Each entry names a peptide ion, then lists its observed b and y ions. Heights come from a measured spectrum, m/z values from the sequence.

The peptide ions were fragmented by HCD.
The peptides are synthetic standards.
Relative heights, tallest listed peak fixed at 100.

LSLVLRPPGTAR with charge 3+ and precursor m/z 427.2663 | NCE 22
(201.123, 17) <b2>
(299.669, 1) <y6 2+>
(314.207, 3) <b3>
(377.720, 5) <y7 2+>
(413.276, 2) <b4>
(434.262, 48) <y8 2+>
(483.796, 59) <y9 2+>
(540.338, 100) <y10 2+>
(583.854, 85) <y11 2+>
(598.331, 3) <y6>

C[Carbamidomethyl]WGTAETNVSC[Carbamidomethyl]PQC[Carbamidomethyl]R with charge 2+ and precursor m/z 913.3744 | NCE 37
(175.119, 19) <y1>
(335.150, 15) <y2>
(347.117, 45) <b2>
(404.139, 37) <b3>
(505.186, 5) <b4>
(560.261, 83) <y4>
(720.292, 37) <y5>
(807.324, 100) <y6>
(906.392, 37) <y7>
(1020.435, 49) <y8>
(1121.483, 77) <y9>
(1250.525, 53) <y10>
(1321.562, 46) <y11>
(1422.610, 16) <y12>
(1479.631, 63) <y13>

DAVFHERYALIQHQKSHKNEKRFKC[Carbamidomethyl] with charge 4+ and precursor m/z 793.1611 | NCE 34
(179.048, 74) <y1>
(187.071, 100) <b2>
(286.140, 56) <b3>
(307.143, 10) <y2>
(428.209, 17) <b7 2+>
(491.250, 11) <y7 2+>
(509.741, 24) <b8 2+>
(545.259, 82) <b9 2+>
(555.298, 20) <y8 2+>
(570.267, 10) <b5>
(576.302, 15) <y13 3+>
(601.801, 67) <b10 2+>
(610.313, 14) <y4>
(623.827, 17) <y9 2+>
(656.683, 7) <y15 3+>
(658.343, 16) <b11 2+>
(667.343, 21) <y10 2+>
(722.373, 53) <b12 2+>
(730.384, 17) <b18 3+>
(731.391, 30) <y11 2+>
(738.408, 40) <y5>
(768.398, 11) <b19 3+>
(795.420, 41) <y12 2+>
(824.445, 10) <y19 3+>
(854.931, 14) <b14 2+>
(863.950, 65) <y13 2+>
(867.451, 42) <y6>
(913.145, 50) <y21 3+>
(918.979, 10) <b15 2+>
(927.979, 18) <y14 2+>
(962.168, 83) <y22 3+>
(962.495, 86) <b16 2+>
(981.493, 47) <y7>
(984.521, 15) <y15 2+>
(995.191, 16) <y23 3+>
(997.865, 9) <b24 3+>
(1089.511, 10) <b9>
(1109.588, 20) <y8>
(1202.595, 15) <b10>
(1246.647, 8) <y9>
(1333.679, 8) <y10>
(1443.738, 12) <b12>

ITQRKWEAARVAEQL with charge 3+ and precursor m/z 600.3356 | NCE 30
(132.102, 29) <y1>
(215.139, 10) <b2>
(260.160, 6) <y2>
(407.240, 11) <b6 2+>
(471.761, 13) <b7 2+>
(499.299, 3) <b4>
(507.280, 5) <b8 2+>
(620.849, 6) <b10 2+>
(627.394, 11) <b5>
(670.383, 5) <b11 2+>
(705.902, 17) <b12 2+>
(715.410, 3) <y6>
(728.905, 2) <y12 2+>
(770.423, 100) <b13 2+>
(786.447, 5) <y7>
(792.934, 19) <y13 2+>
(813.473, 3) <b6>
(834.452, 78) <b14 2+>
(843.458, 38) <y14 2+>
(857.484, 13) <y8>
(942.516, 3) <b7>
(986.527, 5) <y9>

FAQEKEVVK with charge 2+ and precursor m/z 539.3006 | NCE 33
(147.113, 100) <y1>
(219.113, 40) <b2>
(246.181, 13) <y2>
(347.171, 15) <b3>
(430.248, 25) <y7 2+>
(465.766, 79) <y8 2+>
(474.292, 13) <y4>
(602.387, 22) <y5>
(731.430, 44) <y6>
(733.352, 25) <b6>
(832.420, 46) <b7>
(859.488, 51) <y7>
(930.525, 28) <y8>
(931.488, 22) <b8>

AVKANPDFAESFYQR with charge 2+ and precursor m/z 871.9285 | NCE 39
(171.113, 15) <b2>
(175.119, 62) <y1>
(299.208, 12) <b3>
(303.178, 11) <y2>
(370.245, 56) <b4>
(466.241, 16) <y3>
(484.288, 9) <b5>
(613.309, 15) <y4>
(700.341, 65) <y5>
(829.384, 22) <y6>
(900.421, 31) <y7>
(1047.489, 93) <y8>
(1162.516, 19) <y9>
(1259.569, 100) <y10>
(1373.612, 19) <y11>
(1444.649, 22) <y12>
(1572.744, 4) <y13>

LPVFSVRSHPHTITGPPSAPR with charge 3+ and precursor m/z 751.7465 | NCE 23
(211.144, 22) <b2>
(615.833, 100) <y12 2+>
(624.346, 33) <y6>
(629.346, 44) <b11 2+>
(679.870, 33) <b12 2+>
(681.368, 56) <y7>
(736.412, 44) <b13 2+>
(782.416, 56) <y8>
(786.936, 33) <b14 2+>
(815.447, 22) <b15 2+>
(895.500, 22) <y9>
(898.979, 22) <y17 2+>
(972.514, 22) <y18 2+>
(996.547, 44) <y10>
(1022.048, 22) <y19 2+>
(1023.573, 78) <b9>

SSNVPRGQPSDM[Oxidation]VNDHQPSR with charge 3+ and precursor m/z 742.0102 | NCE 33
(175.071, 10) <b2>
(175.119, 15) <y1>
(262.151, 5) <y2>
(289.114, 28) <b3>
(312.664, 28) <y5 2+>
(359.204, 100) <y3>
(370.178, 10) <y6 2+>
(388.183, 18) <b4>
(427.199, 18) <y7 2+>
(476.733, 13) <y8 2+>
(487.262, 38) <y4>
(550.251, 23) <y9 2+>
(563.268, 8) <b11 2+>
(607.765, 3) <y10 2+>
(624.321, 56) <y5>
(636.786, 8) <b12 2+>
(641.337, 5) <b6>
(699.807, 13) <y12 2+>
(739.348, 31) <y6>
(826.417, 51) <b8>
(853.391, 59) <y7>
(869.384, 15) <b16 2+>
(870.398, 5) <y15 2+>
(918.924, 36) <y16 2+>
(933.413, 23) <b17 2+>
(952.460, 21) <y8>
(968.458, 8) <y17 2+>
(1010.501, 8) <b10>
(1025.480, 8) <y18 2+>
(1099.495, 5) <y9>
(1125.528, 41) <b11>
(1214.522, 5) <y10>
(1272.564, 5) <b12>
(1600.702, 5) <b15>

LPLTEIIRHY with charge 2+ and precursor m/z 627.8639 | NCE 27
(182.081, 12) <y1>
(211.144, 18) <b2>
(319.140, 9) <y2>
(324.228, 7) <b3>
(425.276, 5) <b4>
(466.253, 3) <y7 2+>
(475.241, 8) <y3>
(522.795, 10) <y8 2+>
(537.327, 12) <b9 2+>
(554.318, 7) <b5>
(571.322, 100) <y9 2+>
(588.325, 11) <y4>
(667.403, 4) <b6>
(701.409, 13) <y5>
(830.452, 15) <y6>
(931.500, 36) <y7>
(936.588, 7) <b8>
(1044.584, 26) <y8>
(1141.636, 5) <y9>

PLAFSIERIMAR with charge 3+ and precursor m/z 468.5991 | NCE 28
(175.119, 2) <y1>
(211.144, 10) <b2>
(282.181, 3) <b3>
(323.694, 2) <y5 2+>
(488.274, 6) <y8 2+>
(561.808, 16) <y9 2+>
(597.327, 100) <y10 2+>
(653.869, 49) <y11 2+>

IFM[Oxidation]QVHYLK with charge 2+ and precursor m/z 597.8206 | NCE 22
(147.113, 37) <y1>
(260.197, 13) <y2>
(261.160, 27) <b2>
(408.195, 11) <b3>
(423.260, 25) <y3>
(467.744, 55) <y7 2+>
(524.768, 6) <b8 2+>
(536.254, 7) <b4>
(541.279, 100) <y8 2+>
(560.319, 30) <y4>
(635.322, 15) <b5>
(659.388, 15) <y5>
(772.381, 19) <b6>
(787.446, 29) <y6>
(934.482, 57) <y7>
(935.444, 25) <b7>
(1048.528, 29) <b8>
(1081.550, 10) <y8>

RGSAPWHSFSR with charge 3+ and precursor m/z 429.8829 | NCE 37
(175.119, 23) <y1>
(262.151, 6) <y2>
(301.162, 9) <b3>
(317.159, 9) <y5 2+>
(372.199, 100) <b4>
(396.699, 2) <b7 2+>
(409.219, 13) <y3>
(440.215, 2) <b8 2+>
(469.252, 13) <b5>
(496.251, 73) <y4>
(633.310, 31) <y5>
(655.331, 18) <b6>
(819.390, 6) <y6>
(916.442, 1) <y7>

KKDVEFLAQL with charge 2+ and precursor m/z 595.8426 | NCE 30
(132.102, 19) <y1>
(257.197, 10) <b2>
(260.160, 47) <y2>
(331.198, 17) <y3>
(372.224, 5) <b3>
(374.205, 4) <b6 2+>
(430.747, 22) <b7 2+>
(444.282, 3) <y4>
(466.266, 25) <b8 2+>
(471.293, 17) <b4>
(530.295, 47) <b9 2+>
(591.350, 4) <y5>
(600.335, 23) <b5>
(747.404, 38) <b6>
(860.488, 75) <b7>
(931.525, 100) <b8>
(1059.583, 19) <b9>
(1062.583, 2) <y9>

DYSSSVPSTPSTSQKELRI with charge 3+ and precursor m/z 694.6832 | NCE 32
(279.098, 28) <b2>
(288.203, 3) <y2>
(366.130, 13) <b3>
(401.287, 11) <y3>
(487.785, 2) <y8 2+>
(530.330, 5) <y4>
(531.301, 3) <y9 2+>
(540.194, 2) <b5>
(579.828, 42) <y10 2+>
(630.351, 20) <y11 2+>
(658.425, 4) <y5>
(673.867, 8) <y12 2+>
(722.394, 100) <y13 2+>
(771.928, 8) <y14 2+>
(786.483, 2) <y6>
(815.444, 2) <y15 2+>
(858.960, 3) <y16 2+>
(873.515, 5) <y7>
(902.476, 3) <y17 2+>
(974.563, 3) <y8>
(1061.595, 4) <y9>
(1158.648, 27) <y10>
(1259.695, 2) <y11>
(1346.727, 3) <y12>
(1443.780, 4) <y13>